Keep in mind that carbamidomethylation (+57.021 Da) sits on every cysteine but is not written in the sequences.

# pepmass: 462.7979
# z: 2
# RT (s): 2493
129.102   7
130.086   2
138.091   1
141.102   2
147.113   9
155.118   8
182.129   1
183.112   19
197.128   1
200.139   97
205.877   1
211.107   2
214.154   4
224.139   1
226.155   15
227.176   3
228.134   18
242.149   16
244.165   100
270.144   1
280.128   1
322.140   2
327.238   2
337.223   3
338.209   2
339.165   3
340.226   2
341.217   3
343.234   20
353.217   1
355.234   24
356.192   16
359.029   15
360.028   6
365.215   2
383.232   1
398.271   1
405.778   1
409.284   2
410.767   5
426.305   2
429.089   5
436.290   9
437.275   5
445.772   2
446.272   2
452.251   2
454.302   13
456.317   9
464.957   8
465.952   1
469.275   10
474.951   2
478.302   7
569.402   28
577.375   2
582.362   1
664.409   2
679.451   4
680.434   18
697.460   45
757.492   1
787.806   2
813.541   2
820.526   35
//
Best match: NLQLLVPK, very strong
PTMs: none | Molecular formula: C43H77N11O11 | Monoisotopic mass: 923.5804 Da | Error: +0.9 ppm | Matched intensity: 73% | Protein match: Zinc finger protein 35 (ZNF35, P13682) | Position in protein: 118-125 | Protein's organism: Homo sapiens | Observed mass: 923.581 Da | Stretches of unproven order: none
Peak labels:
  129.10 y1-H2O
  130.09 y1-NH3
  147.11 y1
  197.13 int(VP)
  200.14 a2
  211.11 b2-NH3
  214.15 int(LQ-CO)
  226.16 y2-H2O
  227.18 int(LL)
  228.13 b2
  242.15 int(LQ)
  244.17 y2
  339.17 b3-NH3
  343.23 y3
  355.23 int(LQL)
  356.19 b3
  405.78 y7++
  452.25 b4-NH3
  454.30 int(QLLV)
  456.32 y4
  469.28 b4
  569.40 y5
  582.36 b5
  664.41 b6-NH3
  680.43 y6-NH3
  697.46 y6

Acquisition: Material from Homo sapiens was analysed. The sample was digested using trypsin. Method used for fragmentation: HCD.